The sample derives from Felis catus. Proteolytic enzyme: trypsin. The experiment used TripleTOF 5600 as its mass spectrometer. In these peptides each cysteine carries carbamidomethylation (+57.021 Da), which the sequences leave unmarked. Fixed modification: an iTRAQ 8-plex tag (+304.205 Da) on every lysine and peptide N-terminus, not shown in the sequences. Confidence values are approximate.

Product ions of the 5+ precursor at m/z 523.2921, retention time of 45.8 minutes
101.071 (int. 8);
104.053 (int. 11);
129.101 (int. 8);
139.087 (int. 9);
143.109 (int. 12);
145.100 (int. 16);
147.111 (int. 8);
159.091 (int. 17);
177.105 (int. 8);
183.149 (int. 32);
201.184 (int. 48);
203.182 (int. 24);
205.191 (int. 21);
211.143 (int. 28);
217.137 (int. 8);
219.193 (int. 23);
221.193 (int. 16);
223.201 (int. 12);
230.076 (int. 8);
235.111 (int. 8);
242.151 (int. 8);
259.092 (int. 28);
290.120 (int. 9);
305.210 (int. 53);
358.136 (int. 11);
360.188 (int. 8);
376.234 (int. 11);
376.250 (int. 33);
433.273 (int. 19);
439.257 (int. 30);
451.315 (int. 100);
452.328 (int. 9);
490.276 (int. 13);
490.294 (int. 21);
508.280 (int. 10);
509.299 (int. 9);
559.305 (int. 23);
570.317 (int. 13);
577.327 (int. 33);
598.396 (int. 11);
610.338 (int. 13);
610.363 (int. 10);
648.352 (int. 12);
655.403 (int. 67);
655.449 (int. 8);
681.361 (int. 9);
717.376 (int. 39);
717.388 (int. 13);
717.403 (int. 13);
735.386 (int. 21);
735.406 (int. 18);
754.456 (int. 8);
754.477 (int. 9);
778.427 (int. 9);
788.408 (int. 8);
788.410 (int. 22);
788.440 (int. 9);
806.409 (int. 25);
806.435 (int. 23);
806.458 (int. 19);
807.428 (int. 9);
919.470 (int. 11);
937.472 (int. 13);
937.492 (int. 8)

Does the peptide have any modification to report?
No modification to report.

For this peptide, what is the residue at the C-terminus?
K (lysine).

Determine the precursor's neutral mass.
The m/z less the proton mass (1.00728), all multiplied by 5, is 2611.424 Da.

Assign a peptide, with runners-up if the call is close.
AGGSASAMLQPLLDNQVGFK
Confidence in the match: firm
Alternatives: none in contention

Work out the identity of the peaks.
Q immonium = 101.071, M immonium = 104.053, int(SAM) = 290.120, int(DNQ) = 358.136, b1 = 376.250, b2 = 433.273, int(PLLD) = 439.257, y1 = 451.315, y6-NH3^2 = 490.276, b3 = 490.294, b4-H2O = 559.305, b4 = 577.327, y2 = 598.396, b5 = 648.352, y3 = 655.403, int(PLLDNQ) = 681.361, b6-H2O = 717.388, b6 = 735.386, y4 = 754.477, b7-H2O = 788.410, b7 = 806.435, b8-H2O = 919.470, b8 = 937.472

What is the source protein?
Proteasome subunit beta (PSMB1, A0ABI7YW52), residues 165 to 184.

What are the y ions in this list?
y1, y2, y3 and y4.

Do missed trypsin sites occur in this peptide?
Missed sites: 0.